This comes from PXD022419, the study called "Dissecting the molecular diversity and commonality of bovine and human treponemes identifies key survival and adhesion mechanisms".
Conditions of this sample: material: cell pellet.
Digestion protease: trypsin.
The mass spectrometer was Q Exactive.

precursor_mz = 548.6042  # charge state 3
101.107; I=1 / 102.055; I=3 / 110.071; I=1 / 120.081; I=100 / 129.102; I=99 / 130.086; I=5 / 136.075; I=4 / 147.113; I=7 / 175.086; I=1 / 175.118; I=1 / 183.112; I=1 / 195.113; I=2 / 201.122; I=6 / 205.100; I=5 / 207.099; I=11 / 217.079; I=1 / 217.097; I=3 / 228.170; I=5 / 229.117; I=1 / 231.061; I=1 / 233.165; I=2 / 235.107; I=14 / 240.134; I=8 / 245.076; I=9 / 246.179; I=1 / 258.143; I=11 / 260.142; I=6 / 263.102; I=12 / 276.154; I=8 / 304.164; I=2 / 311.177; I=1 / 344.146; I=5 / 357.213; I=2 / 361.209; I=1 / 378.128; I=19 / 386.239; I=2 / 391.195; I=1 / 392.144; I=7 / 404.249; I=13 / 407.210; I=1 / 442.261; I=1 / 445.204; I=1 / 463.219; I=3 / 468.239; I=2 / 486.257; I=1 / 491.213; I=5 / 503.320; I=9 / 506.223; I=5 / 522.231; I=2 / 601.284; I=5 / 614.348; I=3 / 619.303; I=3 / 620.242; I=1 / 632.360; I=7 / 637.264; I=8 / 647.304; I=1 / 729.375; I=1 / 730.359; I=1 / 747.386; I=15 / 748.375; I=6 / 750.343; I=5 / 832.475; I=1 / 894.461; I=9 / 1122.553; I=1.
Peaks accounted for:
- y1, 147.113
- y2, 276.154
- y3, 404.249
- y4, 503.320
- y5, 632.360
- y6, 747.386
- y7, 894.461
- y9, 1122.553
- y10^2+, 619.303
- b2, 260.142
- b3, 407.210
- b4, 522.231
- b5, 637.264
- b6, 750.343
- y1-H2O, 129.102
- y1-NH3, 130.086
- y2-H2O, 258.143
- y3-H2O, 386.239
- y5-H2O, 614.348
- y6-H2O, 729.375
- y6-NH3, 730.359
- y12-NH3^2+, 748.375
- b5-NH3, 620.242
- DL-CO internal, 201.122
- DE-CO internal, 217.079
- VK internal, 228.170
- DL internal, 229.117
- DD internal, 231.061
- FD-CO internal, 235.107
- DE internal, 245.076
- FD internal, 263.102
- DDL internal, 344.146
- EVK internal, 357.213
- FDD internal, 378.128
- KFD internal, 391.195
- FDE internal, 392.144
- EVKE internal, 486.257
- FDDL internal, 491.213
- KFDD internal, 506.223
- imm(K), 101.107
- imm(E), 102.055
- imm(F), 120.081
Ranked matches:
1. MKFDDLFDEVKEK: almost certain
Modifications: none
Chemical formula: C74H114N16O24S
Precursor error: -0.3 ppm
Explained intensity: 88%
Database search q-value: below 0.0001
From protein: Pyruvate, phosphate dikinase (HMPREF9195_01459, A0AA87NQM2)
Protein positions: 156-168
Measured neutral mass: 1642.791 Da
Order not fixed by the main ion series: M1-K2